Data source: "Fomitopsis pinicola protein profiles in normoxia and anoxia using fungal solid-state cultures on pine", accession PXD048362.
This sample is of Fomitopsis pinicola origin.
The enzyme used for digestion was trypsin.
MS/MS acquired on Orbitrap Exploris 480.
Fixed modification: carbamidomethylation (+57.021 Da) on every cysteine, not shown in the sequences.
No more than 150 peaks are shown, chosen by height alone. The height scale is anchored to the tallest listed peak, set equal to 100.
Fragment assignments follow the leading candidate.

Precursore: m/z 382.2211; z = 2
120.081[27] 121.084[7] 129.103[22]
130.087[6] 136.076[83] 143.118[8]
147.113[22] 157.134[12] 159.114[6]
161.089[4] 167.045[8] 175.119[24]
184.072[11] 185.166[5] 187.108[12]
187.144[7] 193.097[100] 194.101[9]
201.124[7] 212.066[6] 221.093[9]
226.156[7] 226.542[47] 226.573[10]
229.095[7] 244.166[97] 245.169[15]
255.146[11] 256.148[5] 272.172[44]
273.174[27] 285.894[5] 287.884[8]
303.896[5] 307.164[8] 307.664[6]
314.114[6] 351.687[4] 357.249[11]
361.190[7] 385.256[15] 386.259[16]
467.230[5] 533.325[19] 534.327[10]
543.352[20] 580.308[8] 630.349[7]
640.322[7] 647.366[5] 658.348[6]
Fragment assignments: y1-H2O 129.103 | y1-NH3 130.087 | Imm-Y 136.076 | y1 147.113 | int(SV-CO) 159.114 | int(SV) 187.108 | a2 193.097 | a2 iso1 194.101 | b2 221.093 | y2-H2O 226.156 | y2 244.166 | y2 iso1 245.169 | y3 357.249 | y5 543.352
Best candidate: GYSVIPK, 0.85; else none of these, 0.15
Mods: none; Formula: C36H58N8O10; Monoisotopic mass: 762.4276 Da; Share of listed intensity explained: 50%; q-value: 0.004; Neutral mass: 762.428 Da; Residues whose order the peaks leave open: G1-Y2, S3-V4